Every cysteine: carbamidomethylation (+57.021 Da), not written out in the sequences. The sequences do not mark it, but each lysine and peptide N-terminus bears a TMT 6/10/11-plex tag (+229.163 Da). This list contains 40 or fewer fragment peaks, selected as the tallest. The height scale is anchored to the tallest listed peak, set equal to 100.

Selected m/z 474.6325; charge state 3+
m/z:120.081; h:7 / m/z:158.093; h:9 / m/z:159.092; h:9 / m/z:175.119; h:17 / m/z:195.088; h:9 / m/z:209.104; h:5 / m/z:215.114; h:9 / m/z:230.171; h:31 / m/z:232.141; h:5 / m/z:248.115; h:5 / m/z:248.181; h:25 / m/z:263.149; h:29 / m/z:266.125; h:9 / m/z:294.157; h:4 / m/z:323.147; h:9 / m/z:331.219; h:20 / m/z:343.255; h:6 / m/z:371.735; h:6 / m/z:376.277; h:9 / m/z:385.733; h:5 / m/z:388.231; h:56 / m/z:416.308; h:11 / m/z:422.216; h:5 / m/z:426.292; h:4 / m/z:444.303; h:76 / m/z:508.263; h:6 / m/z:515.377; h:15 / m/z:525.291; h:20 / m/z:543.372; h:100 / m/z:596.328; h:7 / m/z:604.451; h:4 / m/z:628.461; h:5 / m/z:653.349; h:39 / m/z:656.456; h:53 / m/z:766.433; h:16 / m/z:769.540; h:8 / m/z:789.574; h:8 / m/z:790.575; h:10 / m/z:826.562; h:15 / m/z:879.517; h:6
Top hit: TLVLLGAHGVGR (0.99)
Monoisotopic mass: 1420.8717 Da
Error: +2.8 ppm
Backbone bonds with an ion: 10 of 11
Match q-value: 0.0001
Protein: Peripheral plasma membrane protein CASK (Cask, O70589)
Location: 741-752
Residues whose order the peaks leave open: G9-V10
Peak identities: y(1)+ +R = 175.119 | y(2)+ +G = 232.141 | y(4)+ +GV = 388.231 | y(5)+ +H = 525.291 | y(5)++ = 263.149 | y(6)+ +A = 596.328 | y(7)+ +G = 653.349 | y(8)+ +L = 766.433 | y(9)+ +L = 879.517 | b(1)+ +T = 331.219 | b(2)+ +L = 444.303 | b(3)+ +V = 543.372 | b(4)+ +L = 656.456 | b(5)+ +L = 769.540 | b(6)+ +G = 826.562 | y(1)-NH3+ = 158.093 | y(2)-NH3+ = 215.114 | y(5)-NH3+ = 508.263 | b(2)-H2O+ = 426.292 | a(2)+ = 416.308 | a(3)+ = 515.377 | a(4)+ = 628.461 | internal HG = 195.088 | internal AH = 209.104 | internal GAH = 266.125 | internal HGV = 294.157 | internal GAHG = 323.147 | intact tag = 230.171

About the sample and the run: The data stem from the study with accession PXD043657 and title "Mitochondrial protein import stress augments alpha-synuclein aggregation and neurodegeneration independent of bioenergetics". Species: Mus musculus. Sample details: material: spinal cord, Triton X-100 insoluble fraction; extract: 0.5% Triton X-100 insoluble fraction. Protease used: trypsin. The instrument used was Orbitrap Fusion Lumos.